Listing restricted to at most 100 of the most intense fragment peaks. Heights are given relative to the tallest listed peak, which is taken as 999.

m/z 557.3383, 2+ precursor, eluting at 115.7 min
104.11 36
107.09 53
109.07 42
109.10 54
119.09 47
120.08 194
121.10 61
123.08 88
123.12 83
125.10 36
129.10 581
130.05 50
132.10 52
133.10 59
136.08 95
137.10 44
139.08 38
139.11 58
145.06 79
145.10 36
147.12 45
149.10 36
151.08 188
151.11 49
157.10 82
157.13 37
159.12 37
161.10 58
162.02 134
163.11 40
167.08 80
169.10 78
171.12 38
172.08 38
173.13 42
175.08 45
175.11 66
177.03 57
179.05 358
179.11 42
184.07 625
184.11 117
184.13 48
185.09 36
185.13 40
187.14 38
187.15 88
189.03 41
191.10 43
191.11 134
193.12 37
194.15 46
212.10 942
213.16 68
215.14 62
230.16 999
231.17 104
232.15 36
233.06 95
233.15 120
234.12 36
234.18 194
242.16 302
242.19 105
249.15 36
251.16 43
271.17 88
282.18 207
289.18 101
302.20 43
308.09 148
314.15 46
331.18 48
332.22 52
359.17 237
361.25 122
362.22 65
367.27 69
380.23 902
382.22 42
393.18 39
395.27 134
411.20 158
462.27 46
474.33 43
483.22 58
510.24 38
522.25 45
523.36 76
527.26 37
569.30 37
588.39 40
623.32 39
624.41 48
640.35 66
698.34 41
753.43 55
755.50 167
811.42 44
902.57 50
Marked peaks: 132.10 = y1 +L, 233.15 = y2 +T, 361.25 = y3 +K, 474.33 = y4 +L, 755.50 = y7 +PAL, 902.57 = y8 +F, 212.10 = b2 +PN, 359.17 = b3 +F, 527.26 = b5 +PA, 640.35 = b6 +L, 753.43 = b7 +L, 215.14 = y2-H2O, 510.24 = b5-NH3, 623.32 = b6-NH3, 184.11 = a2, 331.18 = a3, 282.18 = int(PAL), 395.27 = int(PALL), 523.36 = int(PALLK), 624.41 = int(PALLKT), 120.08 = imm(F)
Peptide candidates: {"PNFPALLKTL": "99%"}
PTMs: none; Chemical formula: C54H88N12O13; Mass error: +2.4 ppm; Matched intensity: 25%; Bonds covered: 7 of 9; Observed mass: 1112.662 Da; Stretches of unproven order: P1-N2, P4-A5

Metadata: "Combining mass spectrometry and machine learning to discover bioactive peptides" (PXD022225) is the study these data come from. organism=Mus musculus. The sample: material: liver; strain: C57BL/KS; genotype: Lepr db/+; health: lean control; time: age 15 weeks. Keep in mind that nobody digested this sample with a protease before measuring it. Fragmented by HCD.